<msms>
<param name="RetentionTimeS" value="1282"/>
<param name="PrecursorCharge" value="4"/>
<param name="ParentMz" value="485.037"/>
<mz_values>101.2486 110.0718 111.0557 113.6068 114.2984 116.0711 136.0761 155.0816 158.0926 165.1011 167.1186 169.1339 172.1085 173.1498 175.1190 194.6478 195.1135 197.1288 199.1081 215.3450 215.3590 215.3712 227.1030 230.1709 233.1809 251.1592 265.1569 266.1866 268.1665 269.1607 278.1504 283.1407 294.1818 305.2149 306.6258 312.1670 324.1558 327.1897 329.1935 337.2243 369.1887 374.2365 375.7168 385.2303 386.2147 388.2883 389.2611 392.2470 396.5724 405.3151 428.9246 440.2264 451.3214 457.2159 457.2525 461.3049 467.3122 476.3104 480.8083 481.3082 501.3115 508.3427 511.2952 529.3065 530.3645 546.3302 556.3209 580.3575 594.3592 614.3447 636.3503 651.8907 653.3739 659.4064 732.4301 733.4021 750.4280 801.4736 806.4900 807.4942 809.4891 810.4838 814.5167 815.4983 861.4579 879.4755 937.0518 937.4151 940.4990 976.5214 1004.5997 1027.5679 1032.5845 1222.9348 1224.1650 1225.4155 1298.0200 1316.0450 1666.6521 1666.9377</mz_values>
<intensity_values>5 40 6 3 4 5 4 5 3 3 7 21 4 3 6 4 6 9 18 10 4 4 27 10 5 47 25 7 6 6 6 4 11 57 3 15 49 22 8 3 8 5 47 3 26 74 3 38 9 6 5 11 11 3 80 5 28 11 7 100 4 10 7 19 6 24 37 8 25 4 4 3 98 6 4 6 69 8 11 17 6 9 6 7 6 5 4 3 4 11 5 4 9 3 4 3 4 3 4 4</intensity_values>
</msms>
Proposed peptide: (tmtpro)-SHK(tmtpro)PEPPVAGPGR
Certainty: high
Next best: none
Modified residues: a TMTpro tag on the N-terminus and a TMTpro tag on K3; Intensity explained: 67%; Bonds covered: 11 of 12; From protein: WD repeat-containing protein 70 (WDR70, Q9NW82); Position in protein: 561-573; Observed mass: 1936.119 Da
Explained peaks:
  110.0718 Imm-H
  155.0816 int(GP)
  158.0926 y1-NH3
  165.1011 y3^2+
  167.1186 int(PP-CO)
  169.1339 int(PV-CO)
  175.1190 y1
  195.1135 int(PP)
  197.1288 int(PV)
  199.1081 int(PE-CO)
  227.1030 int(PE)
  265.1569 b2^2+
  268.1665 int(PVA)
  283.1407 int(AGPG)
  294.1818 int(PPV)
  305.2149 cleaved tag
  312.1670 y3-NH3
  324.1558 int(PEP)
  327.1897 y7^2+
  329.1935 y3
  369.1887 y4-NH3
  375.7168 y8^2+
  386.2147 y4
  392.2470 b1
  396.5724 b5^3+
  428.9246 b6^3+
  440.2264 y5-NH3
  457.2525 y5
  481.3082 b3^2+
  501.3115 a2
  511.2952 b2-H2O
  529.3065 b2
  530.3645 int(K(tmtpro)P)
  556.3209 y6
  594.3592 b5^2+
  636.3503 y7-NH3
  653.3739 y7
  659.4064 int(K(tmtpro)PE)
  732.4301 b8-NH3^2+
  733.4021 y8-NH3
  750.4280 y8
  861.4579 y9-H2O
  879.4755 y9
  976.5214 y10

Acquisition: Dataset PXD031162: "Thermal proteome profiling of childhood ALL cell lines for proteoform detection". Species: Homo sapiens. Sample conditions: material: cells; health: childhood B cell precursor acute lymphoblastic leukemia; extract: soluble protein after heat treatment; fraction: 57. The sample was digested using trypsin. Measured on Q Exactive HF (HCD).